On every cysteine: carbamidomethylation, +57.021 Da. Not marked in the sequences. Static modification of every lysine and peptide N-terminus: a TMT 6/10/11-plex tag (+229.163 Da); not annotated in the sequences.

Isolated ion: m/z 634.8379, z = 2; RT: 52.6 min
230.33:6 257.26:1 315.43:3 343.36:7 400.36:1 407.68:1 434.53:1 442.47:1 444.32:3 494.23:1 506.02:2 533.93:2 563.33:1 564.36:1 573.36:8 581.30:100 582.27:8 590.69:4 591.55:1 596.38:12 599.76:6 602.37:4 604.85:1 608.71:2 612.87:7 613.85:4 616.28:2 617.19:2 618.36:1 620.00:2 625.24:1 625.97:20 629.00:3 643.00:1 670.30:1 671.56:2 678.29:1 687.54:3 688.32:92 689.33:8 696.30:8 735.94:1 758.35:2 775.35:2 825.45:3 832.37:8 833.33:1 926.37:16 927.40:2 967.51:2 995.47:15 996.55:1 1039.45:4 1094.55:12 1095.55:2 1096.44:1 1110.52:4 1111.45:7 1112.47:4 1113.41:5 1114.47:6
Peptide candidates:
1. LTEDSGYVR: firm
Calculated monoisotopic mass: 1267.6611 Da
Intensity explained: 72%
Bonds covered: 7 of 8
Source protein: A-kinase anchor protein 5 (Akap5, D3YVF0)
Position in protein: 138-146
Taxon: Mus musculus
Precursor neutral mass: 1267.661 Da
Order not shown by the fragments: S5-G6
Matched peaks: b1 at 343.36, b2 at 444.32, b3 at 573.36, y5 at 581.30, y5 13C at 582.27, p-H2O^2 at 625.97, b4 at 688.32, b4 13C at 689.33, y6 at 696.30, y7 at 825.45, b6 at 832.37, b6 13C at 833.33, y8 at 926.37, y8 13C at 927.40, b7 at 995.47, b7 13C at 996.55, b8 at 1094.55, b8 13C at 1095.55

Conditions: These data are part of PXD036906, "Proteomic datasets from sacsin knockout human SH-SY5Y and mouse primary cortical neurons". Biological source: Mus musculus. Protease used: trypsin. Fragmentation by CID. Expect fragment mass errors of up to 0.5 m/z.